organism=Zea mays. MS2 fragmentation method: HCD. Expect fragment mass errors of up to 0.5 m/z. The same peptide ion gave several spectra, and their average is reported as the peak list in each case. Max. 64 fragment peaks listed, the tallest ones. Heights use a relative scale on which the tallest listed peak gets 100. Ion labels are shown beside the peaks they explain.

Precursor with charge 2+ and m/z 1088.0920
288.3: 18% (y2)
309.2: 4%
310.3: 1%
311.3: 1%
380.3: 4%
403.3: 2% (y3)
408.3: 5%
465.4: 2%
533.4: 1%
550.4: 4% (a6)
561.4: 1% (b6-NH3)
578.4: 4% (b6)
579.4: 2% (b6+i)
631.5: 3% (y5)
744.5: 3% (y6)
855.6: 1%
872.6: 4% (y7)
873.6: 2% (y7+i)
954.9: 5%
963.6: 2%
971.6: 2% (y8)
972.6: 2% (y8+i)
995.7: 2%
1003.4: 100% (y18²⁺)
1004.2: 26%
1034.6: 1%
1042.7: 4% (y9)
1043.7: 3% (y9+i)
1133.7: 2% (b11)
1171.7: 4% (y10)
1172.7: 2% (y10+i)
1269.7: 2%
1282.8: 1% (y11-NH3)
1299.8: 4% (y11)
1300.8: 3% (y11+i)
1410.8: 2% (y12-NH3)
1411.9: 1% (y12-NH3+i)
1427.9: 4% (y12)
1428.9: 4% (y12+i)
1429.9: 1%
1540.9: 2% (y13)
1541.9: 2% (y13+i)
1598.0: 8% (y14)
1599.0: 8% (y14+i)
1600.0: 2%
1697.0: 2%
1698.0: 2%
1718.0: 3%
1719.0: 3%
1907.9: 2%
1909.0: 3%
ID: GLPPNVGLQQEAVQLVEDIR
Estimated probability: 99%
Modified residues: none
Monoisotopic mass: 2174.1695 Da
Bond coverage: 13 of 19